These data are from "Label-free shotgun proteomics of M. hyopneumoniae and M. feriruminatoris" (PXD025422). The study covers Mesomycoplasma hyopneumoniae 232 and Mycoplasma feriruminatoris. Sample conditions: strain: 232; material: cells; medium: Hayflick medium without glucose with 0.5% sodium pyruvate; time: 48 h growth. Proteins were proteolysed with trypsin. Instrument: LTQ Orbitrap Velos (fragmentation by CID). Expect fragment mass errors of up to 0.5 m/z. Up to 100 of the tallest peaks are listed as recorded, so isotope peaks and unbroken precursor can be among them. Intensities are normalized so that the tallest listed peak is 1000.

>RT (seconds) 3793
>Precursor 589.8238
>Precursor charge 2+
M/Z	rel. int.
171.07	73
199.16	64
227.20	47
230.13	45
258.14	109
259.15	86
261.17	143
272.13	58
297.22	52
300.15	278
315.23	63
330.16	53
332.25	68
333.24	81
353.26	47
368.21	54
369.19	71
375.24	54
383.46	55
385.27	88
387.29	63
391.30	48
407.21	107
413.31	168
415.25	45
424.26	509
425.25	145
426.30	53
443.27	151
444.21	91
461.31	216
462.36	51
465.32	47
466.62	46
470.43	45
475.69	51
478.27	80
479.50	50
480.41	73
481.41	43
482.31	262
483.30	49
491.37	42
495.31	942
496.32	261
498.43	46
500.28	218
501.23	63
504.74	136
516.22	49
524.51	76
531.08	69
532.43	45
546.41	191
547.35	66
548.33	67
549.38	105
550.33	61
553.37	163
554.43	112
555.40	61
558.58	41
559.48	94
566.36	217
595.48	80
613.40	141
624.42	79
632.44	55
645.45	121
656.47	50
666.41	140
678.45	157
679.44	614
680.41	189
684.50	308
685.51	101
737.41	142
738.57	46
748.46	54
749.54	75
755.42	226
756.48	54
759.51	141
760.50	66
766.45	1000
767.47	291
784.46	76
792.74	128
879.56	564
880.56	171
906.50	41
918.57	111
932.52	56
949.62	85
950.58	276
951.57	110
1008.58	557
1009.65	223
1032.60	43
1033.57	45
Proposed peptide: AVEISLAAYNK, firm, 99%
PTMs: none
Monoisotopic mass: 1177.6343 Da
Intensity explained: 65%
Bond coverage: 9 of 10
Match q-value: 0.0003
Residues the ladder does not order: A1-V2
Annotated peaks:
261.17	y2 +NK
424.26	y3 +Y
495.31	y4 +A
566.36	y5 +A
679.44	y6 +L
766.45	y7 +S
879.56	y8 +I
1008.58	y9 +E
504.74	y9++
171.07	b2 +AV
300.15	b3 +E
413.31	b4 +I
500.28	b5 +S
613.40	b6 +L
684.50	b7 +A
755.42	b8 +A
918.57	b9 +Y
1032.60	b10 +N
407.21	y3-NH3
478.27	y4-NH3
548.33	y5-H2O
748.46	y7-H2O
482.31	b5-H2O
595.48	b6-H2O
666.41	b7-H2O
737.41	b8-H2O
272.13	a3
385.27	a4
656.47	a7
425.25	y3 iso1
483.30	b5-H2O iso1
496.32	y4 iso1
501.23	b5 iso1
680.41	y6 iso1
685.51	b7 iso1
738.57	b8-H2O iso1
756.48	b8 iso1
767.47	y7 iso1
880.56	y8 iso1
1009.65	y9 iso1